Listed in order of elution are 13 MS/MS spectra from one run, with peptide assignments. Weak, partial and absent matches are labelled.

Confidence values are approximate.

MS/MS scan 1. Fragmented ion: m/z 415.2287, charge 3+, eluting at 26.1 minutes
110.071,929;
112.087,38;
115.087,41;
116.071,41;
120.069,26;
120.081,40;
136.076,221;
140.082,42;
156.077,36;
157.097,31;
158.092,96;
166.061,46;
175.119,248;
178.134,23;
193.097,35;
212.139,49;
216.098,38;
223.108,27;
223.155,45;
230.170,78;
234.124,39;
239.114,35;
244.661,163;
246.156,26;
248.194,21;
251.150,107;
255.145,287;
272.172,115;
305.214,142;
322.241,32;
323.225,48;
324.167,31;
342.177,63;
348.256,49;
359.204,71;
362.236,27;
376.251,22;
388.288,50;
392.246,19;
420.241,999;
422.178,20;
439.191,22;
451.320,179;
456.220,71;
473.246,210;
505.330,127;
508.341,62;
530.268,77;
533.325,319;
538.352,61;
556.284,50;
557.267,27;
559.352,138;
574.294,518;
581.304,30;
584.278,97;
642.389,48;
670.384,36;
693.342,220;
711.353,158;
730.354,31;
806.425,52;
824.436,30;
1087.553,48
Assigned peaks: {"y1": 175.119, "y2": 272.172, "y3": 359.204, "y4": 473.246, "y5": 574.294, "y6": 711.353, "y7": 824.436, "b1": 420.241, "b2": 533.325, "b3": 670.384, "y1-17": 158.092, "y2-17": 255.145, "y3-17": 342.177, "y4-17": 456.220, "y5-18": 556.284, "y5-17": 557.267, "y6-18": 693.342, "y7-18": 806.425, "a1": 392.246, "a2": 505.330, "a3": 642.389, "int. TN": 216.098, "int. LH-28": 223.155, "int. HT": 239.114, "int. LH": 251.150, "immonium H": 110.071, "immonium R-17": 112.087, "intact tag": 305.214}
Putative IDs:
#1 [TMTpro]-DLHTNSPR	near certain
Source protein: Phosphatidylserine decarboxylase proenzyme, mitochondrial (Pisd, Q8BSF4)
Stretches of unproven order: none

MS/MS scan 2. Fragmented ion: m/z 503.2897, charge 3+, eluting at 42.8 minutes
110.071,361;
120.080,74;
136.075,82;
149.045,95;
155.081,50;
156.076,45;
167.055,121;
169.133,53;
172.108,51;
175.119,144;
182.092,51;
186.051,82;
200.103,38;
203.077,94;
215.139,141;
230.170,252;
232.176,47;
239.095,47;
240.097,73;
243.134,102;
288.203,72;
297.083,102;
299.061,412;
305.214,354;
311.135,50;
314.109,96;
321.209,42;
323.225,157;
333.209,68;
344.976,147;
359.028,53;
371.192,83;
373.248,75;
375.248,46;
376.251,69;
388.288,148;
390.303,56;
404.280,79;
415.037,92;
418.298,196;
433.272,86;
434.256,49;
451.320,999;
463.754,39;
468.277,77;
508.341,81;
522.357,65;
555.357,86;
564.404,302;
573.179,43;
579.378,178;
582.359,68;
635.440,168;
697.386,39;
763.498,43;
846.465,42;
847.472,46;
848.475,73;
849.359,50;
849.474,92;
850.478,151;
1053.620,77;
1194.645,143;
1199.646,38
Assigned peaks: {"y1": 451.320, "y2": 582.359, "y3": 697.386, "b1": 418.298, "b2": 555.357, "b5(2+)": 463.754, "b3-18(2+)": 333.209, "a1": 390.303, "immonium H": 110.071, "intact tag": 305.214}
Putative IDs:
#1 [TMTpro]-LHQQDMK[TMTpro]	likely
#2 [TMTpro]-YSSQRMK[TMTpro]	long shot
More than one peptide fits the precursor and some of the fragments.

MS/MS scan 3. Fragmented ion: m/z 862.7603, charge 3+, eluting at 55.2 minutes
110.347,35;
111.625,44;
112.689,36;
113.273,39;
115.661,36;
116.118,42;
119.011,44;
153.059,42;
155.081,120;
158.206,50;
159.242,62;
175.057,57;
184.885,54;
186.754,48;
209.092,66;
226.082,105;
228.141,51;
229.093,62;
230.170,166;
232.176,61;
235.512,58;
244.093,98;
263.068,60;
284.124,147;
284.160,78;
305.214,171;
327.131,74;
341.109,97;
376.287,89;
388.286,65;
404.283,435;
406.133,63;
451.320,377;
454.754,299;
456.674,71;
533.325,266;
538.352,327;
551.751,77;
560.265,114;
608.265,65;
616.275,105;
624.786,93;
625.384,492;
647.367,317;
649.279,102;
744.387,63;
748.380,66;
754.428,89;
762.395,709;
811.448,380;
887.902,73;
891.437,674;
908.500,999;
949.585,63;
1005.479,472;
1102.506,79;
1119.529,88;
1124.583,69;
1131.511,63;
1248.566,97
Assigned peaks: {"y1": 451.320, "y2": 538.352, "y3": 625.384, "y4": 754.428, "y5": 811.448, "y6": 908.500, "y6(2+)": 454.754, "y8": 1124.583, "b1": 404.283, "b2": 533.325, "b3": 647.367, "b4": 762.395, "b5": 891.437, "b6": 1005.479, "b7": 1119.529, "b8": 1248.566, "b4-18": 744.387, "b7-17": 1102.506, "a1": 376.287, "int. PG": 155.081, "int. EN-18": 226.082, "int. NN": 229.093, "int. EN": 244.093, "int. EPG": 284.124, "intact tag": 305.214}
Putative IDs:
#1 [TMTpro]-VENDENNETLSEPGESSK[TMTpro]	near certain
Source protein: Swi5-dependent recombination DNA repair protein 1 homolog (Sfr1, Q8BP27)
Stretches of unproven order: T9-L10, S11-E12

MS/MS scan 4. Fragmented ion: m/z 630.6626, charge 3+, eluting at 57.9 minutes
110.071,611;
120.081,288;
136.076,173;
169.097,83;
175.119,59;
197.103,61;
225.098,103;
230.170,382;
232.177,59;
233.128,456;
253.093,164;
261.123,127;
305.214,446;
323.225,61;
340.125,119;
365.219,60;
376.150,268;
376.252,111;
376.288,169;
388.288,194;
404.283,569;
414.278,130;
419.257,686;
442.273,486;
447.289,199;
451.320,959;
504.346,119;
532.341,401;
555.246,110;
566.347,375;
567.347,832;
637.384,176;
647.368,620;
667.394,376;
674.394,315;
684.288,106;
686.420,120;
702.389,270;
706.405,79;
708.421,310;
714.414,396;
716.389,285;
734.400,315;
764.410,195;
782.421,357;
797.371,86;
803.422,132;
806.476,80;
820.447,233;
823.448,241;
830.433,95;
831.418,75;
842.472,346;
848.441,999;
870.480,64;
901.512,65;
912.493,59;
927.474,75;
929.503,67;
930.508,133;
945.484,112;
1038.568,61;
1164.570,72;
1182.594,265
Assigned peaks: {"y1": 451.320, "y2": 566.347, "y3": 667.394, "y4": 782.421, "b1": 419.257, "b2": 532.341, "b3": 647.368, "b4": 734.400, "b5": 848.441, "y4-18": 764.410, "b4-18": 716.389, "b5-18": 830.433, "b5-17": 831.418, "a2": 504.346, "a4": 706.405, "a5": 820.447, "precursor(2+)": 945.484, "int. PYD": 376.150, "immonium Y": 136.076, "intact tag": 305.214}
Putative IDs:
#1 [TMTpro]-NIDSNPYDTDK[TMTpro]	near certain
Source protein: Vesicle-fusing ATPase (Nsf, P46460)
Stretches of unproven order: P6-Y7

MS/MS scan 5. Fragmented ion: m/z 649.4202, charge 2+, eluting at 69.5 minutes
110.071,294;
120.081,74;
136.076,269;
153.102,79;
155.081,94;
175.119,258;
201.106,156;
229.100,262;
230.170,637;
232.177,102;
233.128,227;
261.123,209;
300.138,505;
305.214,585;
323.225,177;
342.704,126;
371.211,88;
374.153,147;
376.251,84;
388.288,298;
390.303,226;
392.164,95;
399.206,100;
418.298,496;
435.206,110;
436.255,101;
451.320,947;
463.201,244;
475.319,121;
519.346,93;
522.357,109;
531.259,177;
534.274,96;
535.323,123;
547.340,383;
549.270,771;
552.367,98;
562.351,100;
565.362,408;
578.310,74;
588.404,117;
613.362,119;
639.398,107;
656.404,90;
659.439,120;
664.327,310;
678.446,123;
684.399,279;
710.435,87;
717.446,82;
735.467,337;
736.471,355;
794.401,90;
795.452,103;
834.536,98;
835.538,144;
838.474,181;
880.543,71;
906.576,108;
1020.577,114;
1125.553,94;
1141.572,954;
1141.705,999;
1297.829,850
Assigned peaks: {"y1": 451.320, "y2": 552.367, "y3": 639.398, "y4": 710.435, "y6": 880.543, "b1": 418.298, "b2": 475.319, "b3": 588.404, "b4": 659.439, "a1": 390.303, "precursor": 1297.829, "intact tag": 305.214}
Putative IDs:
#1 [TMTpro]-LGLASTK[TMTpro]	near certain
Stretches of unproven order: none

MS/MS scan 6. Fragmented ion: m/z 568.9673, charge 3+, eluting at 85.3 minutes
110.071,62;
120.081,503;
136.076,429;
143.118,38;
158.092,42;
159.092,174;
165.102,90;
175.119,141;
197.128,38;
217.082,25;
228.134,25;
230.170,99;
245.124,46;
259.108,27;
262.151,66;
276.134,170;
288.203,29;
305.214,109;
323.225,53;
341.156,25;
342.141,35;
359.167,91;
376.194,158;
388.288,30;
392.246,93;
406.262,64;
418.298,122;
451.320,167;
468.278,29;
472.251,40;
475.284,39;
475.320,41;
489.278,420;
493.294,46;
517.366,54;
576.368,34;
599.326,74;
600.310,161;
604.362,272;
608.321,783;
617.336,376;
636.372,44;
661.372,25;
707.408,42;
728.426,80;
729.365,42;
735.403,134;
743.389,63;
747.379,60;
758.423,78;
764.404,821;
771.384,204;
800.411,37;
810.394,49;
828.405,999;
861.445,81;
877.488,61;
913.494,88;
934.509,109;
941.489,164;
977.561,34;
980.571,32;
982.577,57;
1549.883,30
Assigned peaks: {"y1": 175.119, "y2": 262.151, "y3": 376.194, "y4": 489.278, "y5": 617.336, "y6": 764.404, "y7": 877.488, "y8": 934.509, "b1": 392.246, "b2": 493.294, "b3": 608.321, "b4": 771.384, "b5": 828.405, "b6": 941.489, "y1-17": 158.092, "y2-17": 245.124, "y3-17": 359.167, "y4-17": 472.251, "y5-18": 599.326, "y5-17": 600.310, "y6-17": 747.379, "b2-18": 475.284, "b5-18": 810.394, "a4": 743.389, "a5": 800.411, "a6": 913.494, "int. TD": 217.082, "int. IN": 228.134, "int. FQ": 276.134, "immonium F": 120.081, "immonium Y": 136.076, "intact tag": 305.214}
Putative IDs:
#1 [TMTpro]-STDYGIFQINSR	near certain
Stretches of unproven order: none

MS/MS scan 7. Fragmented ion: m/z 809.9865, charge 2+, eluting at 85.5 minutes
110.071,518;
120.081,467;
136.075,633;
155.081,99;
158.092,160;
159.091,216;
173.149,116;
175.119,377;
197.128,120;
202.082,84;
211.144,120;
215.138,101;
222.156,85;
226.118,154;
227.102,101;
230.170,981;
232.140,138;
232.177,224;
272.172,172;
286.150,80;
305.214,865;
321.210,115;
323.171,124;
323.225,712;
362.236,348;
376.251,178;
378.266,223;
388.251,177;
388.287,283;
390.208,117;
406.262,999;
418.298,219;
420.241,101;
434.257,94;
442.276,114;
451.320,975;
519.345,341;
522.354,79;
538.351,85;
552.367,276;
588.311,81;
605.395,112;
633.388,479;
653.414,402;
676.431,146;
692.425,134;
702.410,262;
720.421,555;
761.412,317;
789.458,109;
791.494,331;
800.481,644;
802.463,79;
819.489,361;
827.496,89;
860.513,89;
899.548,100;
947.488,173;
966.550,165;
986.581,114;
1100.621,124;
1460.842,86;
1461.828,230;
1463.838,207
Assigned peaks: {"y1": 451.320, "y2": 552.367, "y3": 653.414, "y4": 800.481, "y5": 899.548, "y6": 986.581, "y7": 1100.621, "b1": 406.262, "b2": 519.345, "b3": 633.388, "b4": 720.421, "b5": 819.489, "b6": 966.550, "b4-18": 702.410, "b5-17": 802.463, "a1": 378.266, "a3": 605.395, "a4": 692.425, "a5": 791.494, "immonium F": 120.081, "intact tag": 305.214}
Putative IDs:
#1 [TMTpro]-TLNSVFTTK[TMTpro]	near certain
Source protein: Zinc finger CCCH-type antiviral protein 1 (Zc3hav1, Q3UPF5)
Stretches of unproven order: none

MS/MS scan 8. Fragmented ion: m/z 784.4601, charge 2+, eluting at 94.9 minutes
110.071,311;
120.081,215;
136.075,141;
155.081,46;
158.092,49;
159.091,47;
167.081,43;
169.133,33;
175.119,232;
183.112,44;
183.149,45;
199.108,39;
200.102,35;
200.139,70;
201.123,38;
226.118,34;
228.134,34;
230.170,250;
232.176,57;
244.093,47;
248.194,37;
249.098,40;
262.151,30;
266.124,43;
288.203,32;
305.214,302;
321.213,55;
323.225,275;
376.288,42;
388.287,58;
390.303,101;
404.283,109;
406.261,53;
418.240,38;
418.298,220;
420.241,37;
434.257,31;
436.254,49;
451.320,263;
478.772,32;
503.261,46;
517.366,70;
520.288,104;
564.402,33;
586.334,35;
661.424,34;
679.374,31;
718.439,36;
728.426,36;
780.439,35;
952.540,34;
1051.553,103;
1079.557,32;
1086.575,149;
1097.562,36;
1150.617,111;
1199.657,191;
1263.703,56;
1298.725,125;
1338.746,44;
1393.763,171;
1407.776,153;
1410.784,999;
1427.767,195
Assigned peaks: {"y1": 175.119, "y2": 262.151, "y4": 418.240, "y11": 1051.553, "y12": 1150.617, "b1": 418.298, "b2": 517.366, "b4": 661.424, "b5": 718.439, "b7": 952.540, "y1-17": 158.092, "a1": 390.303, "immonium F": 120.081, "intact tag": 305.214}
Putative IDs:
#1 [TMTpro]-LVGSGFSVVVGSR	near certain
Source protein: Metalloreductase STEAP3 (Steap3, Q8CI59)
Stretches of unproven order: G3-S4, F6-S7, V10-G11

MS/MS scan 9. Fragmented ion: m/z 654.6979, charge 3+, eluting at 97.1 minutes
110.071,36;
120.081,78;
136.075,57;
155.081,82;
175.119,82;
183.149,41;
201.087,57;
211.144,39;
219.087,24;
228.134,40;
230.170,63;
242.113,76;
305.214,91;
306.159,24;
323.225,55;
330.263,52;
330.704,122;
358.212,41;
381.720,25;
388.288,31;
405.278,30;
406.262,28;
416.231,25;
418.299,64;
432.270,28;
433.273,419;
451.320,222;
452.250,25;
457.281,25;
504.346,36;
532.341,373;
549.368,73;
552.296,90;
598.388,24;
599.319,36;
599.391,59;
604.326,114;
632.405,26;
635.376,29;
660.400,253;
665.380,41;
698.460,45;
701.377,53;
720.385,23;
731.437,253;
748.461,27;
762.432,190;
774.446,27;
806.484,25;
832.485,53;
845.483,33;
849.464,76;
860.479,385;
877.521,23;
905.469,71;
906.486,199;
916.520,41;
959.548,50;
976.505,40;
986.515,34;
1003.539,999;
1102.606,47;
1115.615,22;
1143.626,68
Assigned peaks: {"y1": 175.119, "y2": 306.159, "y4": 552.296, "y5": 665.380, "y6": 762.432, "y6(2+)": 381.720, "y7": 849.464, "y8": 906.486, "y9": 1003.539, "y10": 1102.606, "b1": 433.273, "b2": 532.341, "b3": 660.400, "b4": 731.437, "b5": 860.479, "b6": 959.548, "y7-18(2+)": 416.231, "y9-17": 986.515, "a1": 405.278, "a2": 504.346, "a3": 632.405, "a5": 832.485, "int. PG": 155.081, "int. PI-28": 183.149, "int. AE": 201.087, "int. PI": 211.144, "int. VQ": 228.134, "int. PGS": 242.113, "int. PIF": 358.212, "int. PGSPI": 452.250, "int. PIFV": 457.281, "int. PGSPIF": 599.319, "immonium F": 120.081, "intact tag": 305.214}
Putative IDs:
#1 [TMTpro]-QVQAEVPGSPIFVMR	near certain
Source protein: Acetyl-CoA carboxylase 1 (Acaca, Q5SWU9)
Stretches of unproven order: F12-V13

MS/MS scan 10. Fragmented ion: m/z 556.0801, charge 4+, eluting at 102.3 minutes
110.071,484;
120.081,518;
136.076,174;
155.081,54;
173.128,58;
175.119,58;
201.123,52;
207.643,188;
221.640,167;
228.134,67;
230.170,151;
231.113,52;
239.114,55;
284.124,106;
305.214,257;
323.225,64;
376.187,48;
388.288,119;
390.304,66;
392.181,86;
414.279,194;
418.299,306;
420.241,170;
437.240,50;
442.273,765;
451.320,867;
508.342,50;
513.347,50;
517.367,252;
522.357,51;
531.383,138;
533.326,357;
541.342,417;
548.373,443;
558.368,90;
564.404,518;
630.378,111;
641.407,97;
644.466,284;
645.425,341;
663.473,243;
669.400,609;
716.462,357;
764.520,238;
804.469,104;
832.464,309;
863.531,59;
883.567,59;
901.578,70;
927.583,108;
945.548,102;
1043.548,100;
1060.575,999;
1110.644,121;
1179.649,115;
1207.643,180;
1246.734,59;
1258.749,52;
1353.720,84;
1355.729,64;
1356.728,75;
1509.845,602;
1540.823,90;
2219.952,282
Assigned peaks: {"y1": 451.320, "y2": 564.404, "y3": 663.473, "y4": 764.520, "y5": 901.578, "b1": 442.273, "b1(2+)": 221.640, "b2": 541.342, "b3": 669.400, "b4": 832.464, "b5": 945.548, "b6": 1060.575, "b7": 1207.643, "y5-18": 883.567, "y8-18": 1258.749, "b6-17": 1043.548, "b10-18": 1540.823, "a1": 414.279, "a2": 513.347, "a3": 641.407, "a4": 804.469, "a7": 1179.649, "int. TV-28": 173.128, "int. TV": 201.123, "int. VQ": 228.134, "int. HT": 239.114, "int. LDF": 376.187, "int. YLD": 392.181, "immonium H": 110.071, "immonium F": 120.081, "immonium Y": 136.076, "intact tag": 305.214}
Putative IDs:
#1 [TMTpro]-HVQYLDFLHTVIK[TMTpro]	near certain
Source protein: Inositol 1,4,5-trisphosphate-gated calcium channel ITPR3 (Itpr3, P70227)
Stretches of unproven order: none

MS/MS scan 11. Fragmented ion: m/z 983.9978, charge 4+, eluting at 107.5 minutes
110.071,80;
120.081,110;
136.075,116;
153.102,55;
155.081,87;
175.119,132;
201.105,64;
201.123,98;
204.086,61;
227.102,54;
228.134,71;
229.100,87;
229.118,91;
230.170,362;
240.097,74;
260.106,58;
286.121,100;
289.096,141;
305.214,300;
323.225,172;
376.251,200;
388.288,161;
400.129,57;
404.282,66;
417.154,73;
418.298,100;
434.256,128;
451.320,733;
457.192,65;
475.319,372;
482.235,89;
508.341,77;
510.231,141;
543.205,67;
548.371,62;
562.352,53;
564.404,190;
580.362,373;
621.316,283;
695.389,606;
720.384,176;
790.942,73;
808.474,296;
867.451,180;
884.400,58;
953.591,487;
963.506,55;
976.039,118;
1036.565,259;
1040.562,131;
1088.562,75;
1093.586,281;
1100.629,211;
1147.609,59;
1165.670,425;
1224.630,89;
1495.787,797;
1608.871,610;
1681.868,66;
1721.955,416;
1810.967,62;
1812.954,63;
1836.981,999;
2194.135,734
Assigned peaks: {"y1": 451.320, "y2": 580.362, "y3": 695.389, "y4": 808.474, "y6": 1036.565, "y7": 1093.586, "y8": 1224.630, "b1": 434.256, "b3": 953.591, "b5": 1165.670, "b8": 1495.787, "b9": 1608.871, "b10": 1721.955, "b11": 1836.981, "b14": 2194.135, "y2-18": 562.352, "b14-18(2+)": 1088.562, "int. GP": 155.081, "int. PM-28": 201.105, "int. DL-28": 201.123, "int. PM": 229.100, "int. DL": 229.118, "int. VC[Carbamidomethyl]": 260.106, "int. MGP": 286.121, "int. C[Carbamidomethyl]Q": 289.096, "int. C[Carbamidomethyl]QQ": 417.154, "int. PDSQD": 543.205, "intact tag": 305.214}
Putative IDs:
#1 [TMTpro]-ESK[TMTpro]PDSQDLLDLEDVC[Carbamidomethyl]QQMGPMIDEK[TMTpro]	near certain
Source protein: Signal transducing adapter molecule 2 (Stam2, O88811)
Stretches of unproven order: S2-K3, P4-D5, S6-D8, L12-D14, V15-Q18, P21-M22

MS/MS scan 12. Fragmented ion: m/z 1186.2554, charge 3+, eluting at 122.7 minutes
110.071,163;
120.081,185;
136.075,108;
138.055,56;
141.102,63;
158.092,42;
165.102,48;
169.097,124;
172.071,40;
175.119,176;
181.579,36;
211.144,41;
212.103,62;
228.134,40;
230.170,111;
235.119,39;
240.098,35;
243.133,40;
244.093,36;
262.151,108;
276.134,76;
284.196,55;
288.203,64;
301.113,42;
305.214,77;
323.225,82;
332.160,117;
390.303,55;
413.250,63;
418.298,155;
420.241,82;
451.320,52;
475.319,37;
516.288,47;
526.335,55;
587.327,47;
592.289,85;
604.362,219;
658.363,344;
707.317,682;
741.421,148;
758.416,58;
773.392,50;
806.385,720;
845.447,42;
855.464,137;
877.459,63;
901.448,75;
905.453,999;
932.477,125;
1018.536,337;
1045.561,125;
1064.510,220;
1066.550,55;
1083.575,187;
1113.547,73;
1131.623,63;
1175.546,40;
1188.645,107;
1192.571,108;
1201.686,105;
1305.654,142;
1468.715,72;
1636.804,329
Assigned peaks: {"y1": 175.119, "y2": 288.203, "y4": 516.288, "y5": 587.327, "y6": 658.363, "y7": 773.392, "y8": 901.448, "y9": 1064.510, "y10": 1192.571, "y11": 1305.654, "y12": 1468.715, "y14": 1636.804, "b1": 420.241, "b3": 592.289, "b4": 707.317, "b5": 806.385, "b6": 905.453, "b7": 1018.536, "b8": 1131.623, "b9": 1188.645, "y1-17": 158.092, "y10-17": 1175.546, "a6": 877.459, "int. PA-28": 141.102, "int. PA": 169.097, "int. NL": 228.134, "int. QD": 244.093, "int. FQ": 276.134, "int. IIG": 284.196, "int. QGD": 301.113, "int. PAY": 332.160, "immonium F": 120.081, "immonium Y": 136.075, "intact tag": 305.214}
Putative IDs:
#1 [TMTpro]-DGDDVVIIGLFQGDGDPAYLQYQDAANNLR	near certain
Source protein: Protein disulfide-isomerase A4 (Pdia4, P08003)
Stretches of unproven order: G2-D3, L10-D16, P17-A18

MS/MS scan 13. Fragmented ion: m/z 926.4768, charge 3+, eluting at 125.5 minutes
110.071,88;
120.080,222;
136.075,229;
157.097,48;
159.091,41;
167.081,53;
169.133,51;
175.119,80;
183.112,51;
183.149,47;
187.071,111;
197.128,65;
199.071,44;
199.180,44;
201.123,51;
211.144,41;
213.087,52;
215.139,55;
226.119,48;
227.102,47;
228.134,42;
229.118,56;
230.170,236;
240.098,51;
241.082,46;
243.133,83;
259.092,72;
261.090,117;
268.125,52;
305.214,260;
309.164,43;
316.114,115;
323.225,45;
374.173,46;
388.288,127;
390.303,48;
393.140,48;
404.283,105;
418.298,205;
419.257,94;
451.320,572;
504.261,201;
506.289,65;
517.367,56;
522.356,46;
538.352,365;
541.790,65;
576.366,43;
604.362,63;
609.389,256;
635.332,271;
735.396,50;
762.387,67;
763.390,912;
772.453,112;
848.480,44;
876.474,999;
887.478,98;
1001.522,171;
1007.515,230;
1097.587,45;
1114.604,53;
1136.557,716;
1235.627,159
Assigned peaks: {"y1": 451.320, "y2": 538.352, "y3": 609.389, "y4": 772.453, "y5": 887.478, "y6": 1001.522, "y7": 1114.604, "b1": 419.257, "b2": 506.289, "b3": 635.332, "b4": 763.390, "b5": 876.474, "b6": 1007.515, "b7": 1136.557, "b8": 1235.627, "y7-17": 1097.587, "a4": 735.396, "a5": 848.480, "int. VG": 157.097, "int. GE": 187.071, "int. EV-28": 201.123, "int. EL-28": 215.139, "int. IN": 228.134, "int. EV": 229.118, "int. EE-18": 241.082, "int. EL": 243.133, "int. EE": 259.092, "int. ME": 261.090, "int. GEE": 316.114, "int. IME": 374.173, "int. NDY": 393.140, "immonium Y": 136.075, "intact tag": 305.214}
Putative IDs:
#1 [TMTpro]-NSEQIMEVGEELINDYASK[TMTpro]	near certain
Source protein: ER membrane protein complex subunit 2 (Emc2, Q9CRD2)
Stretches of unproven order: G9-L12

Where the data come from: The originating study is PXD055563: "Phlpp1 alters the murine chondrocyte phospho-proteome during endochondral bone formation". The sample material stems from Mus musculus. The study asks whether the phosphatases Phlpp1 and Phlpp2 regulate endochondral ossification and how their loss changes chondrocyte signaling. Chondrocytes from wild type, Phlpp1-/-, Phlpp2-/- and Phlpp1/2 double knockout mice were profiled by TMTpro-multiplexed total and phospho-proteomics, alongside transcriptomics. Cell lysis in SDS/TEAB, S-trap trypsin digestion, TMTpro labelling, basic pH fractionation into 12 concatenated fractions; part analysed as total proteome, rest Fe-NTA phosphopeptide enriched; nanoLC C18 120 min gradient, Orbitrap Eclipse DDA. Conditions of this sample: material: chondrocytes; extract: total protein (unenriched); fraction: 07. The peptides result from digestion with trypsin.